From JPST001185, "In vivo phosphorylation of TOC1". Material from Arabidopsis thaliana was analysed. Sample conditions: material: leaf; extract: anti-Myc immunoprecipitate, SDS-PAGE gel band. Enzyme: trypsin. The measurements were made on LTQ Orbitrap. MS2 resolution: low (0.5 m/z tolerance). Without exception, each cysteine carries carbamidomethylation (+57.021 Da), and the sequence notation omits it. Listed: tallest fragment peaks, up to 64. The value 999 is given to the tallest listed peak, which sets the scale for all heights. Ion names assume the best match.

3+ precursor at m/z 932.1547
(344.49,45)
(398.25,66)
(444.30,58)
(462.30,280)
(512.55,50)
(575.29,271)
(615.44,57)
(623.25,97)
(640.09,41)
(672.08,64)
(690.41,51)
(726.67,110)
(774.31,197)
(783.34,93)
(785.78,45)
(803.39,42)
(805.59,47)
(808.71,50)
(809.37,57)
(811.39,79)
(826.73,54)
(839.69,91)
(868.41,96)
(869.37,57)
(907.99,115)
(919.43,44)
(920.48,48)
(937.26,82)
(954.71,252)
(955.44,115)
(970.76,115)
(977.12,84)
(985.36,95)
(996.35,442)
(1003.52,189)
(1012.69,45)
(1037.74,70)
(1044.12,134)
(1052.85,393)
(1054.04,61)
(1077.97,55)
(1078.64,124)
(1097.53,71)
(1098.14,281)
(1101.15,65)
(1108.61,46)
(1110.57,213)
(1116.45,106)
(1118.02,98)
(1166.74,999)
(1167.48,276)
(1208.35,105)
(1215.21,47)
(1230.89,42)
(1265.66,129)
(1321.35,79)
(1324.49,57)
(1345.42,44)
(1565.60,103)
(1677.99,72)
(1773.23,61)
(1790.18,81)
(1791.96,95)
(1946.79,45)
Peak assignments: y4 462.30; y5 575.29; y6 690.41; y7 803.39; y9 1003.52; y10 1116.45; y11(2+) 615.44; y12(2+) 672.08; y14(2+) 785.78; y17(2+) 920.48; y20(2+) 1077.97; b9 955.44; b14(2+) 726.67; b15 1565.60; b15(2+) 783.34; b16(2+) 839.69; b17 1791.96; b19(2+) 996.35; b20(2+) 1052.85; b21(2+) 1110.57; b22(2+) 1166.74; y4-H2O 444.30; b6-NH3 623.25; b8-NH3 809.37; b15-H2O(2+) 774.31; b20-H2O(2+) 1044.12; y18(2+) or y9-H2O 985.36
Candidates:
#1 QVIDALN(+0.98)AEGPDIDIILAEIDLPM(+15.99)AK (prob. 75%)
#2 Q(+0.98)VIDALNAEGPDIDIILAEIDLPM(+15.99)AK (prob. 20%)
The site of the modification is ambiguous.